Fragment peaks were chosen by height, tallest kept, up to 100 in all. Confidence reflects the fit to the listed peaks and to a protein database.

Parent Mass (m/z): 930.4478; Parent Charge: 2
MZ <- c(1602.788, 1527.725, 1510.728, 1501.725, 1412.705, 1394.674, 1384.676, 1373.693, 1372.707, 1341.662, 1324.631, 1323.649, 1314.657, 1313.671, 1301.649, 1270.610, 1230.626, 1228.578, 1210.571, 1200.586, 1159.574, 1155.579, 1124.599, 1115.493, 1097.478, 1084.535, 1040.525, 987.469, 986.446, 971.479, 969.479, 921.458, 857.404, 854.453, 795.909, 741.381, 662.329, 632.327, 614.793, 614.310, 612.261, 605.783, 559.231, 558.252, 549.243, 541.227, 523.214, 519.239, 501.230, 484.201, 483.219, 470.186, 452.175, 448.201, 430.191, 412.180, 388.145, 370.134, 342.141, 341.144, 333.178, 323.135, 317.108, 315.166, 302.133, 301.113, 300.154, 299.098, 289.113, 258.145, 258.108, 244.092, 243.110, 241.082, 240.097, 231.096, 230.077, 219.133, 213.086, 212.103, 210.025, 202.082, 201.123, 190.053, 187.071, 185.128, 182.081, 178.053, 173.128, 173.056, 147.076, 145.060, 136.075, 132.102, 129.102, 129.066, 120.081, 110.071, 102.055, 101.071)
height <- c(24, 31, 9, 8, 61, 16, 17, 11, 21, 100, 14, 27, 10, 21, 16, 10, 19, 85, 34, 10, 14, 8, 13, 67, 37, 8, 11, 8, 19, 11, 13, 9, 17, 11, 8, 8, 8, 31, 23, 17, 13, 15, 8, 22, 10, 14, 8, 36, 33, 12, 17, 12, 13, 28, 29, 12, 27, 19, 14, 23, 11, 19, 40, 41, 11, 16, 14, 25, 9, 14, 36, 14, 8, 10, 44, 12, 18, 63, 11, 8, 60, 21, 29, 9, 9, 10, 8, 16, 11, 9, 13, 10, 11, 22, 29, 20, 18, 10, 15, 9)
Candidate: EQTEAAAREEILAN(+0.98)GGSL 99%
PTMs: deamidation on N14; Theoretical neutral mass: 1858.8909 Da; Matched intensity: 73%; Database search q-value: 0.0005; Protein: Alkyldihydroxyacetonephosphate synthase, peroxisomal (AGPS, O00116); Organism: Homo sapiens; Order not fixed by the main ion series: E1-Q2
Fragment ions:
* 101.071 = immonium Q
* 102.055 = a1
* 132.102 = y1
* 145.060 = int(GS)
* 173.056 = int(N(+0.98)G)
* 185.128 = int(LA)
* 187.071 = int(AN(+0.98))
* 201.123 = y2-H2O
* 202.082 = int(GGS)
* 213.086 = int(TE-H2O)
* 219.133 = y2
* 230.077 = int(N(+0.98)GG)
* 231.096 = int(TE)
* 240.097 = b2-H2O
* 241.082 = b2-NH3
* 244.092 = int(AN(+0.98)G)
* 258.108 = b2
* 258.145 = y3-H2O
* 300.154 = int(LAN(+0.98))
* 301.113 = int(AN(+0.98)GG)
* 302.133 = int(TEA)
* 315.166 = y4-H2O
* 317.108 = int(N(+0.98)GGS)
* 333.178 = y4
* 341.144 = b3-H2O
* 430.191 = y5-H2O
* 448.201 = y5
* 470.186 = b4-H2O
* 501.230 = y6-H2O
* 519.239 = y6
* 541.227 = b5-H2O
* 549.243 = b10-H2O^2+
* 558.252 = b10^2+
* 559.231 = b5
* 605.783 = b11-H2O^2+
* 612.261 = b6-H2O
* 614.310 = y7-H2O
* 614.793 = b11^2+
* 632.327 = y7
* 662.329 = b12-H2O^2+
* 857.404 = b8
* 921.458 = parent-H2O^2+
* 986.446 = b9
* 1097.478 = b10-H2O
* 1115.493 = b10
* 1159.574 = y11
* 1200.586 = a11
* 1210.571 = b11-H2O
* 1228.578 = b11
* 1230.626 = y12
* 1301.649 = y13
* 1313.671 = a12
* 1323.649 = b12-H2O
* 1324.631 = b12-NH3
* 1341.662 = b12
* 1372.707 = y14
* 1394.674 = b13-H2O
* 1412.705 = b13
* 1501.725 = y15
* 1527.725 = b14
* 1602.788 = y16

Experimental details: The origin of the sample is Homo sapiens. The proteins had been digested by chymotrypsin. For these measurements the instrument was Q Exactive Plus and fragmentation was done by HCD.